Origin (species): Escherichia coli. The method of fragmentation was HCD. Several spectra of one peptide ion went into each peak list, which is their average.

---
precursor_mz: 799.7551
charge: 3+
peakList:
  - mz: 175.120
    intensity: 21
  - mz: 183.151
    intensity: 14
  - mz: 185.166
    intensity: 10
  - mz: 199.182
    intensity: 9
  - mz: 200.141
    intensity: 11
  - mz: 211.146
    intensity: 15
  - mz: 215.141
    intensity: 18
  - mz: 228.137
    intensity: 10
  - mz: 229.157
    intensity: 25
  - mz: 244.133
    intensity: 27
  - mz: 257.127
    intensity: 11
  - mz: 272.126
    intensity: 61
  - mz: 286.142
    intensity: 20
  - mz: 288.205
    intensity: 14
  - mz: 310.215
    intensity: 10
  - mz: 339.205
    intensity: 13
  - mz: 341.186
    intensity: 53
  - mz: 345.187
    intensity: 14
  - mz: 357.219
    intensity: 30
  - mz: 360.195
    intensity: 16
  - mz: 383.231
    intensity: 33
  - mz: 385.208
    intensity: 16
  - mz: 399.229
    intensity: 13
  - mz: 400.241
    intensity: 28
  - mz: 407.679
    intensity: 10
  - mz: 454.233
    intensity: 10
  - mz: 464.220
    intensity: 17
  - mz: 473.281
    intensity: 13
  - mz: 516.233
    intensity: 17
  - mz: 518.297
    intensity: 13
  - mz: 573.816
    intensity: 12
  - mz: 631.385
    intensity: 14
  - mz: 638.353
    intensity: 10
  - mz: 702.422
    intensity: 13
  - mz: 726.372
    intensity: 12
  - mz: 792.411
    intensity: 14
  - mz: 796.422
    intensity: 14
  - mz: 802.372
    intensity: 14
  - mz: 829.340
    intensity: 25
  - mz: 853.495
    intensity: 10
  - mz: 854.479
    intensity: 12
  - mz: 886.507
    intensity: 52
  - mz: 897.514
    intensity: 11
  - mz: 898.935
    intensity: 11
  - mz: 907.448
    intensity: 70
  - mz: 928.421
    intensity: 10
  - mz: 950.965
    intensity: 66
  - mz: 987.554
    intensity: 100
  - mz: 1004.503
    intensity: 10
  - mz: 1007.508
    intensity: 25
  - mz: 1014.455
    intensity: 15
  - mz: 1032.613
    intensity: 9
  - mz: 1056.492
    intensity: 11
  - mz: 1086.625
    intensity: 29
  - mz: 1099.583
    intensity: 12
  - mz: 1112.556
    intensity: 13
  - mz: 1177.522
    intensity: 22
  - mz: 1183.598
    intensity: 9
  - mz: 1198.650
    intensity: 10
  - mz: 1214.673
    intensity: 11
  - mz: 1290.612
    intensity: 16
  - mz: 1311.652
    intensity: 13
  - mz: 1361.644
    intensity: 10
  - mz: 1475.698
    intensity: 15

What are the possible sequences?
LGTDEPLSLEGAQVTSPALTELR - very high, 99%

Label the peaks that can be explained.
175.12 -> y1 | 288.21 -> y2 | 518.30 -> y4 | 631.39 -> y5 | 702.42 -> y6 | 400.24 -> y7++ | 886.51 -> y8 | 987.55 -> y9 | 1086.63 -> y10 | 1214.67 -> y11 | 516.23 -> b5 | 726.37 -> b7 | 1112.56 -> b11 | 1183.60 -> b12 | 1311.65 -> b13 | 257.13 -> internal GAQ | 286.14 -> internal TSP | 383.23 -> internal PALT | 385.21 -> internal VTSP